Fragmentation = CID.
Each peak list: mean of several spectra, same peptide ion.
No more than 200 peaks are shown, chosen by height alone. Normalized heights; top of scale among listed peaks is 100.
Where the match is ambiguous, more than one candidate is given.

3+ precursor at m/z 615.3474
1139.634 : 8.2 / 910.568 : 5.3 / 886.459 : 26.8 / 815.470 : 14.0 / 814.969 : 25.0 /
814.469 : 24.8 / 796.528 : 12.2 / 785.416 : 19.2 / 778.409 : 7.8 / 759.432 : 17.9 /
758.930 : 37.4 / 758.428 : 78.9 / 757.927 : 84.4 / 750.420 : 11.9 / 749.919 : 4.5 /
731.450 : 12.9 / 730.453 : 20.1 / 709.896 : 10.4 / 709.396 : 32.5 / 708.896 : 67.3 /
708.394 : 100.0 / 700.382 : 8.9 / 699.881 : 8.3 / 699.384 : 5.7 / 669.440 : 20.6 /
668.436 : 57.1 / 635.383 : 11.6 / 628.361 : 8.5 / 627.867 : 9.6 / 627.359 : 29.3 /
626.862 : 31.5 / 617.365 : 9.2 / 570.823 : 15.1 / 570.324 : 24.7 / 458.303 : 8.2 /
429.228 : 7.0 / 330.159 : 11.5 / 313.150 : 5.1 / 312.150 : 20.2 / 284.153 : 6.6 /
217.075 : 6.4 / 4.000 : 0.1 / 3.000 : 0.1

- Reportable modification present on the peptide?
  No, none.

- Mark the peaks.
  458.303	y4
668.436	y6
796.528	y7
910.568	y8
1139.634	y10
570.324	y10++
626.862	y11++
708.394	y12++
757.927	y13++
814.469	y14++
217.075	b2
330.159	b3
429.228	b4
699.384	y12-H2O++
699.881	y12-NH3++
312.150	b3-H2O
313.150	b3-H2O isotope
570.823	y10++ isotope
627.359	y11++ isotope
627.867	y11++ 2nd isotope
628.361	y11++ 3rd isotope
669.440	y6 isotope
700.382	y12-NH3++ isotope
708.896	y12++ isotope
709.396	y12++ 2nd isotope
709.896	y12++ 3rd isotope
758.428	y13++ isotope
758.930	y13++ 2nd isotope
759.432	y13++ 3rd isotope
814.969	y14++ isotope
815.470	y14++ 2nd isotope

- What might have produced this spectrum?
  1. DTIVYLDNNKPILIGR (secure)

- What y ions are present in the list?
  y4, y6, y7, y8, y10, y11, y12, y13 and y14.

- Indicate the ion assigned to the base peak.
  The m/z 708.394 peak is y12++, meaning the last 12 residues (YLDNNKPILIGR), charge 2+.

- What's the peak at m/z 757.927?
  That peak, m/z 757.927, is y13++: the last 13 residues (VYLDNNKPILIGR), charge 2+.